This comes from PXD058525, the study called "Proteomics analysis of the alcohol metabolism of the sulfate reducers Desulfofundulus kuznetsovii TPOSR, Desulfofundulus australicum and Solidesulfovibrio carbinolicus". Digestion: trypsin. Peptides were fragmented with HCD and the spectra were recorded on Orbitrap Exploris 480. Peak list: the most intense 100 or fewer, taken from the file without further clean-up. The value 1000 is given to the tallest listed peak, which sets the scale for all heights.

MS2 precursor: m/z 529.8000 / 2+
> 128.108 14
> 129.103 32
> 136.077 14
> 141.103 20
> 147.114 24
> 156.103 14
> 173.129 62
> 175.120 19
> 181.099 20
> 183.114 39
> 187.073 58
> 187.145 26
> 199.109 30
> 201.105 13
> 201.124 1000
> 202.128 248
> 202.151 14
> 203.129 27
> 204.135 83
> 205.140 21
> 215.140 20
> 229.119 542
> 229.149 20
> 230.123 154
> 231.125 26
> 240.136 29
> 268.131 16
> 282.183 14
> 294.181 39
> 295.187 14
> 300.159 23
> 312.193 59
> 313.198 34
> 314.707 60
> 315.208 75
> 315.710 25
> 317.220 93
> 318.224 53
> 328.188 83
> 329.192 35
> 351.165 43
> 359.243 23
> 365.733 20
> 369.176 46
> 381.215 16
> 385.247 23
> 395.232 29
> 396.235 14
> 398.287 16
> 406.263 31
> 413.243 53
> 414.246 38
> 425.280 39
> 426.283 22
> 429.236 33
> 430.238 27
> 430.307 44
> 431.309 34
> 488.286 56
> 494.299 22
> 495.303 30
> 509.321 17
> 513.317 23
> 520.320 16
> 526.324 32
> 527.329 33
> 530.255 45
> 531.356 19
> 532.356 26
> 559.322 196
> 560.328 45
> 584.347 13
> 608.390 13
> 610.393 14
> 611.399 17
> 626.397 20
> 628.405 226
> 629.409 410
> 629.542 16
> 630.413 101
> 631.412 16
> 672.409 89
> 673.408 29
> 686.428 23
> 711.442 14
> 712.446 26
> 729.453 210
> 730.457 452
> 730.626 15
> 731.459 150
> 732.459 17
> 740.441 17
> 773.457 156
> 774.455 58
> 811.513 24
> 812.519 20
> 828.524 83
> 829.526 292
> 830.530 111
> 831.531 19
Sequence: EGVTLAELAR
ID confidence: fairly confident, 90%
Molecular formula: C45H79N13O16 | Precursor error: +8.2 ppm | Intensity explained: 11% | Neutral mass: 1057.585 Da | Order not fixed by the main ion series: E1-G2, L8-A9
Ion assignments: 175.12 y1; 187.07 b2; 268.13 b3-H2O; 359.24 y3; 369.18 b4-H2O; 488.29 y4; 559.32 y5; 560.33 y5 M+1; 672.41 y6; 673.41 y6 M+1; 773.46 y7; 774.46 y7 M+1
Another precursor seems to contribute: DLVTPTIIGK (2+, m/z 528.82): 147.11 y1; 204.14 y2; 229.12 b2; 317.22 y3; 328.19 b3; 429.24 b4; 430.31 y4; 531.36 y5; 628.41 y6; 729.45 y7; 828.52 y8